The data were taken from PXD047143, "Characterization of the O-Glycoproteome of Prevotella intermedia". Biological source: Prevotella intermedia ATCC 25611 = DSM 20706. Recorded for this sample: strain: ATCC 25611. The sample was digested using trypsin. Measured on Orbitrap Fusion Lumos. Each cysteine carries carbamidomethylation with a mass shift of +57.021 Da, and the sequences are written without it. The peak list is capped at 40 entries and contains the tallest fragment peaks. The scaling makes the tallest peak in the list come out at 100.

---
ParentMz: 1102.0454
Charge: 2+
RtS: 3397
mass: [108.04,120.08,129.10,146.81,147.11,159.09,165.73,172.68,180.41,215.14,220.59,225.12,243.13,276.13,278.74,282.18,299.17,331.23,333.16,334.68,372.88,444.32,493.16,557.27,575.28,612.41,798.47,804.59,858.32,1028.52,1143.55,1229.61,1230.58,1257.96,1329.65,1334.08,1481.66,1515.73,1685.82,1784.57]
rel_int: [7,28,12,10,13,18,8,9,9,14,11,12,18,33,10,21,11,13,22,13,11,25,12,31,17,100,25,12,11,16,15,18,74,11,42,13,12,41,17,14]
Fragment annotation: 612.41 -> y6, 1230.58 -> y12, 1329.65 -> y13, 1515.73 -> y14, 276.13 -> internal-FQ, 557.27 -> b5-H2O, 120.08 -> imm(F), 444.32 -> y4, 798.47 -> y8, 333.16 -> internal-FQG, 282.18 -> internal-PAL, 243.13 -> b2, 159.09 -> imm(W), 575.28 -> b5, 1685.82 -> y16, 1028.52 -> y10, 1143.55 -> y11, 215.14 -> a2, 331.23 -> y3, 147.11 -> y1, 129.10 -> y1-H2O, 225.12 -> b2-H2O, 299.17 -> internal-QGL
Shortlist:
1. ELFQGLWVSDDN(deam)GEPALLAK [0.98]
PTMs: deamidation on N12
Molecular formula: C100H151N23O33
Monoisotopic mass: 2202.0845 Da
Mass error: -3.7 ppm
Bond coverage: 13 of 19
Measured neutral mass: 2202.076 Da
Order taken from the database: E1-L2, F3-Q4, D11-N12, G13-E14, P15-A16, L18-A19